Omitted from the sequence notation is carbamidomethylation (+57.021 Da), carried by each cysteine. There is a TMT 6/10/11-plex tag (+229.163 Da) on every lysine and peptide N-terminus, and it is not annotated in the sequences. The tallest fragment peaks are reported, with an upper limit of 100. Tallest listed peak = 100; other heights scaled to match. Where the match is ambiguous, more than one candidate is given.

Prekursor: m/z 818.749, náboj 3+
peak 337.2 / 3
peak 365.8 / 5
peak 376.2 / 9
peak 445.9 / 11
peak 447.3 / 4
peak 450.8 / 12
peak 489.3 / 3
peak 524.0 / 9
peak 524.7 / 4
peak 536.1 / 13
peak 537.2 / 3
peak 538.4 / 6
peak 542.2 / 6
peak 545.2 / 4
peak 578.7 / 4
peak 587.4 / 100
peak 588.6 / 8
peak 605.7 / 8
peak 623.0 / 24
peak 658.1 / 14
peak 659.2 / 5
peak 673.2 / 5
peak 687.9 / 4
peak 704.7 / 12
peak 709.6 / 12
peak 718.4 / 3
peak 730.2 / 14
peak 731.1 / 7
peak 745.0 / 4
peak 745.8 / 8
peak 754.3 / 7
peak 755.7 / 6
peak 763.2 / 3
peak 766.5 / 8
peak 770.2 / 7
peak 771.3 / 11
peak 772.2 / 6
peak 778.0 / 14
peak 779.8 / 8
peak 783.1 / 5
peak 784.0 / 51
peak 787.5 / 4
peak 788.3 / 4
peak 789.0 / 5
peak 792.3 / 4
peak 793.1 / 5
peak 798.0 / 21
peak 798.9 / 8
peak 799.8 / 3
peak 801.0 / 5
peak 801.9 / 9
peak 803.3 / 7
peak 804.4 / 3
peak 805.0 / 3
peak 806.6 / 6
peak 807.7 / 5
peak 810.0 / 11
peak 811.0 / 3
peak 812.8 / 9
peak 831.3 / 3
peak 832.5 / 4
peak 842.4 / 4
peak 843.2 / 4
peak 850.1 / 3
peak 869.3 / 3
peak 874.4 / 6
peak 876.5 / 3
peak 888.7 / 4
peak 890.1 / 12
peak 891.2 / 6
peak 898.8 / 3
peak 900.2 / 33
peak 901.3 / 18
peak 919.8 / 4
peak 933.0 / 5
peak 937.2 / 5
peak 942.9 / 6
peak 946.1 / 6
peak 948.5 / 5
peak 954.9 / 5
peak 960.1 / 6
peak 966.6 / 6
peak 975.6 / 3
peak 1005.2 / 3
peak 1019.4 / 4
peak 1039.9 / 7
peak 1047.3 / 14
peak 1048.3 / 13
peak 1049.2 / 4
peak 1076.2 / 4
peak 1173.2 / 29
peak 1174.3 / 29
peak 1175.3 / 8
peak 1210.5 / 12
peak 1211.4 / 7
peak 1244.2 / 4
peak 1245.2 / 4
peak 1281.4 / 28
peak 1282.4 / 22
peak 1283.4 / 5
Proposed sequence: DTVLLEFYAPWCGHCK, probability 99%
Modifications: only the fixed ones; Chemical formula: C107[13C]8H170N24[15N]2O29S2; Calculated monoisotopic mass: 2453.2278 Da; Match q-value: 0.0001; Protein match: Protein disulfide-isomerase A4 (Pdia4, P08003); Residues: 73-88; Species: Mus musculus; Measured neutral mass: 2453.225 Da; Stretches of unproven order: D1-T2
Labelled peaks:
376.2,y1
536.1,y2
673.2,y3
730.2,y4
890.1,y5
1076.2,y6
1173.2,y7
587.4,y7²⁺
1244.2,y8
623.0,y8²⁺
704.7,y9²⁺
778.0,y10²⁺
445.9,b2
545.2,b3
658.1,b4
771.3,b5
900.2,b6
450.8,b6²⁺
1047.3,b7
524.0,b7²⁺
1210.5,b8
1281.4,b9
812.8,precursor-H2O³⁺
537.2,y2 isotope
659.2,b4 isotope
731.1,y4 isotope
772.2,b5 isotope
901.3,b6 isotope
1211.4,b8 isotope
1245.2,y8 isotope
1282.4,b9 isotope

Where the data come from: Species of origin: Mus musculus. Peptides were generated by digestion with trypsin. MS2 fragmentation method: CID. MS2 resolution: low (0.5 m/z tolerance).